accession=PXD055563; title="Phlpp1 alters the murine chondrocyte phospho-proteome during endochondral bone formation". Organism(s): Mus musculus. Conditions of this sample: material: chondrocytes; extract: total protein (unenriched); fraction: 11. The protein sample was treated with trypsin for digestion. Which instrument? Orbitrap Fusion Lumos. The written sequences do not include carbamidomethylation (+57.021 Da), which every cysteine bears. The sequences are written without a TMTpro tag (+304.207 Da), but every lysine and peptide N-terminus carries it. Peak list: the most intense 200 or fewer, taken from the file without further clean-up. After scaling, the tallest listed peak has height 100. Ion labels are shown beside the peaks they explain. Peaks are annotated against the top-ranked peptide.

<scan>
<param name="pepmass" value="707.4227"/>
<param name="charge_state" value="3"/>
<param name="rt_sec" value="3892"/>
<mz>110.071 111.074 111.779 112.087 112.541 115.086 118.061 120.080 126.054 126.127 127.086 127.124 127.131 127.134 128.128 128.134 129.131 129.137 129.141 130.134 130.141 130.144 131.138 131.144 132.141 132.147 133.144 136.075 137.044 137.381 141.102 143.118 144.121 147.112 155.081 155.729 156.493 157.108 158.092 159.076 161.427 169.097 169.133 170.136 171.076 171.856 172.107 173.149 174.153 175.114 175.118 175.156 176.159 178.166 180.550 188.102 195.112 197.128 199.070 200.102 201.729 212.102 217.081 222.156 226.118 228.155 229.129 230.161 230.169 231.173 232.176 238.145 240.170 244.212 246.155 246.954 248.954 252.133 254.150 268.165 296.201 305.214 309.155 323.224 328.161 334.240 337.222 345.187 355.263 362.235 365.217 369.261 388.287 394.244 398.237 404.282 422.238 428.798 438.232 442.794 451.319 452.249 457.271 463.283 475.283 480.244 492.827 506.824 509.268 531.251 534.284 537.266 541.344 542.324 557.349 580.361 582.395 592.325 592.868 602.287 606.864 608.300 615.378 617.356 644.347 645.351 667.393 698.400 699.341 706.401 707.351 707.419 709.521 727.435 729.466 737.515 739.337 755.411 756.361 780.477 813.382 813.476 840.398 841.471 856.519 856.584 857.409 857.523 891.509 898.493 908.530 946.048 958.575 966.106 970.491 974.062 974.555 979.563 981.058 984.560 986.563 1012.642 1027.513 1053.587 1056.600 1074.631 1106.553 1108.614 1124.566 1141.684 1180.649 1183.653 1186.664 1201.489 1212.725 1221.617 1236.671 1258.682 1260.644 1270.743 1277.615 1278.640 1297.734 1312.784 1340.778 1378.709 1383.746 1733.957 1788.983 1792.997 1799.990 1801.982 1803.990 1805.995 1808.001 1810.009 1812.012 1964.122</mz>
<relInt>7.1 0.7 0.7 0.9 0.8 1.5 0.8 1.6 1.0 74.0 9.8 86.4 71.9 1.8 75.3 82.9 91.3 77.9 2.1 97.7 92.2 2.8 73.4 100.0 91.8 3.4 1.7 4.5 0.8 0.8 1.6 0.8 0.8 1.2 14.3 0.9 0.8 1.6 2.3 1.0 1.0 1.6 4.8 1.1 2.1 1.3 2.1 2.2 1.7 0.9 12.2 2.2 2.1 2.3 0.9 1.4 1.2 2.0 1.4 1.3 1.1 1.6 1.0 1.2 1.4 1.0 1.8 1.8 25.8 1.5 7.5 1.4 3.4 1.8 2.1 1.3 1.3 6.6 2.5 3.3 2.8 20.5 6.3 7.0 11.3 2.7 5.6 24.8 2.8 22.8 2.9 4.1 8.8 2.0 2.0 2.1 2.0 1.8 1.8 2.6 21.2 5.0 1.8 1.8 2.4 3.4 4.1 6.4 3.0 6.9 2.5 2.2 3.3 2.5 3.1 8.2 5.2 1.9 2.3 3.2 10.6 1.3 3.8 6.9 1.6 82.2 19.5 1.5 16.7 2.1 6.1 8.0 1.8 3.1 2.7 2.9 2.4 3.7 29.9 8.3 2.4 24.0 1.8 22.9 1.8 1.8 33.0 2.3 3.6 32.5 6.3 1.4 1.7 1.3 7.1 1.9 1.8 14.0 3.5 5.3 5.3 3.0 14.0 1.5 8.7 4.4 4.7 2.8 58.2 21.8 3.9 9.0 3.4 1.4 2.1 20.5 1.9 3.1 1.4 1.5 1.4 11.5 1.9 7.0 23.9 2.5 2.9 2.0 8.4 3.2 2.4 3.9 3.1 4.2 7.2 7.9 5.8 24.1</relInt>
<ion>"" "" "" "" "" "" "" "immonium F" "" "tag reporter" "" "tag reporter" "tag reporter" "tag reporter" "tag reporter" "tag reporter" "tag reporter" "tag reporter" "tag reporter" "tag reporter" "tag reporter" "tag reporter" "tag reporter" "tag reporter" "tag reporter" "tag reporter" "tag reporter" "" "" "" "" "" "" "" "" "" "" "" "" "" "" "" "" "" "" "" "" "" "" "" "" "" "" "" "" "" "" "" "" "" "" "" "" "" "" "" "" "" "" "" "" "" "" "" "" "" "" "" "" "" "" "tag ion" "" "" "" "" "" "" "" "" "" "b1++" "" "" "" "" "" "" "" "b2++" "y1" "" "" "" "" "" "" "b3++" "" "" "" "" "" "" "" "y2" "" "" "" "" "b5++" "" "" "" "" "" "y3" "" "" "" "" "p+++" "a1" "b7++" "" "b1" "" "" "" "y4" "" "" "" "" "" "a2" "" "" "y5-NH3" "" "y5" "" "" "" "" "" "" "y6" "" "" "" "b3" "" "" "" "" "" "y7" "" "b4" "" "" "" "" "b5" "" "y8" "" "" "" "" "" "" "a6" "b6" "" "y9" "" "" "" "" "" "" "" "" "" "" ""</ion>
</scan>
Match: KFQEAQLSEK
Confidence: 99%
Modified residues: only the fixed ones
Precursor mass error: +0.2 ppm
Species: Mus musculus
Observed mass: 2119.246 Da